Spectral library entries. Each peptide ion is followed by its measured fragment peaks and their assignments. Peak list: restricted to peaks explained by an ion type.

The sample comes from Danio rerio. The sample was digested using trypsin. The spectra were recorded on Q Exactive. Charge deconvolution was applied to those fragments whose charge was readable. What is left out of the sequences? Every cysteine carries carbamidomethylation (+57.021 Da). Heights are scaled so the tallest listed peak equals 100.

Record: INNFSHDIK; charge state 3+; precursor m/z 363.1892
peak 129.102 100 y1-H2O
peak 147.113 88 y1
peak 260.197 83 y2
peak 120.081 61 imm. F
peak 130.086 50 y1-NH3
peak 746.382 39 y6
peak 340.125 38 SHD internal
peak 110.072 33 imm. H
peak 599.313 32 y5
peak 487.193 18 FSHD internal
peak 375.224 17 y3
peak 957.444 16 y8-NH3
peak 512.282 14 y4
peak 242.187 9 y2-H2O
peak 228.134 7 b2
peak 211.108 6 b2-NH3
peak 300.161 6 y5++
peak 376.160 5 NNF internal
peak 366.177 5 HDI internal
peak 200.138 4 a2
peak 430.716 4 y7++
peak 487.738 4 y8++
peak 322.113 3 SHD-H2O internal
peak 357.212 3 y3-H2O
peak 581.307 3 y5-H2O
Match confidence: 99%